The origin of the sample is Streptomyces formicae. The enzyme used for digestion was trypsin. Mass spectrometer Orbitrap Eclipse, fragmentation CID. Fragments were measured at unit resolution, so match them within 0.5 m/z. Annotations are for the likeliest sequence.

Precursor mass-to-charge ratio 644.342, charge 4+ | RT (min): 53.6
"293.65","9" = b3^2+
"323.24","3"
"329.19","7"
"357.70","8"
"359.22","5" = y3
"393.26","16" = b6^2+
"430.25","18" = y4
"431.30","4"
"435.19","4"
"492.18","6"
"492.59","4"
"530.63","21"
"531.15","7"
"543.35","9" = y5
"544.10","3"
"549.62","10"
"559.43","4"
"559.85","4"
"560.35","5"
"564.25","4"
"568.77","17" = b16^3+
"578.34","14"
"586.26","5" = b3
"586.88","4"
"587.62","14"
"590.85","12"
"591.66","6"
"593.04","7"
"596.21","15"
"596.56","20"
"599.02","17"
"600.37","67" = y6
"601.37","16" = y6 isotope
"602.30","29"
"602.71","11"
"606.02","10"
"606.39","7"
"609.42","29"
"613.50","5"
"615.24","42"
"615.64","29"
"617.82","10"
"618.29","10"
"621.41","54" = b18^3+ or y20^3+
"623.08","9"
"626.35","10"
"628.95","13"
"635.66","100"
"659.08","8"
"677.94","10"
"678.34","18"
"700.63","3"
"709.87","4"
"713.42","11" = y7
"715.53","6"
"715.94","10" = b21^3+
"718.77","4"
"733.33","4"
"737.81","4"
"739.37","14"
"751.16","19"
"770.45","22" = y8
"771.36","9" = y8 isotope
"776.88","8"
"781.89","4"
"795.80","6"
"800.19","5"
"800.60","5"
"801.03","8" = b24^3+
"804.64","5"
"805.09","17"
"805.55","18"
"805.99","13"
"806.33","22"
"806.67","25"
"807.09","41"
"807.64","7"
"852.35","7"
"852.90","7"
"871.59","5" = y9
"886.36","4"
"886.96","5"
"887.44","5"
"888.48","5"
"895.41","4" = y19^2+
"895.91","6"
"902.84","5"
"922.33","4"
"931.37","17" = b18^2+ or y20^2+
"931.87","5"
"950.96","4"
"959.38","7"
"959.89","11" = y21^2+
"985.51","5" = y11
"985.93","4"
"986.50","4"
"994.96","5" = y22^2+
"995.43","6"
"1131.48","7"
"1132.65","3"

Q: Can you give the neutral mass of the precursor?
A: From (m/z − 1.00728) × 4 we get 2573.339 Da.

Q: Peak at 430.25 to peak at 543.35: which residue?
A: Gap of 113.10 observed, consistent with residue mass 113.08 for leucine or isoleucine (L/I).

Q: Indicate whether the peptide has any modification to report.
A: Yes: a TMTpro tag on the N-terminus.

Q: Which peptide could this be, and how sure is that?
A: [TMTpro]-GSHAGAPVHGQGNDGGTGLGLAIAR
Chance of being right: 99%

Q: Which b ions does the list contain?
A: b3, b6, b16, b21 and b24.

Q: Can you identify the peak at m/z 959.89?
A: The peak at m/z 959.89 is y21^2+: the last 21 residues (GAPVHGQGNDGGTGLGLAIAR), charge 2+.

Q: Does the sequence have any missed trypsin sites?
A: No missed sites.

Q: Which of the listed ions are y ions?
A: y3, y4, y5, y6, y7, y8, y9, y11, y19, y21 and y22.